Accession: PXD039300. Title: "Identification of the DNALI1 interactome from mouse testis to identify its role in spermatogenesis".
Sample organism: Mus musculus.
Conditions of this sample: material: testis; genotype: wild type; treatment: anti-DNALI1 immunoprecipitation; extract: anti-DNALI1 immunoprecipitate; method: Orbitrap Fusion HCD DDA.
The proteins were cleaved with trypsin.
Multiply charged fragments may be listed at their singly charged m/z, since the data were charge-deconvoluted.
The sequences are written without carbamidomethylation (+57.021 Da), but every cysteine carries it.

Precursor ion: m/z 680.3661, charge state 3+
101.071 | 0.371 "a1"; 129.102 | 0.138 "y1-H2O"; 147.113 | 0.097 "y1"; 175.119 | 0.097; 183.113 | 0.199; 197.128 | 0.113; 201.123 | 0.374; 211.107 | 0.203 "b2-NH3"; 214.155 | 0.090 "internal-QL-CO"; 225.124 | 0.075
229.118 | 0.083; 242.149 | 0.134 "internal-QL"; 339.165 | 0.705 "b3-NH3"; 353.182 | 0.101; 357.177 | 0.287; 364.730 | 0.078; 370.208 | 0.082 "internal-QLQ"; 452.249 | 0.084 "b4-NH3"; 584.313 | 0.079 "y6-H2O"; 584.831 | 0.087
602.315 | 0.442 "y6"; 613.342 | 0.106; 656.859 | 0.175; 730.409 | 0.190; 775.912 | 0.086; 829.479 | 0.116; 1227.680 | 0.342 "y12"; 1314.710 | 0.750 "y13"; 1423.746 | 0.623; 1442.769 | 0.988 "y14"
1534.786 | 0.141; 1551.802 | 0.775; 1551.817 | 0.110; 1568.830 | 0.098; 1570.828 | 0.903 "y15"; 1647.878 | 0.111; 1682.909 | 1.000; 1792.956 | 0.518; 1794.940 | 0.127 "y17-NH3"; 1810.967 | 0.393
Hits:
1) QVQLQQSGAELVRPGS[Formyl]SVK (confidence 0.20)
2) QVQLQQSGAELVRPGSS[Formyl]VK (confidence 0.20)
3) none of these (confidence 0.60)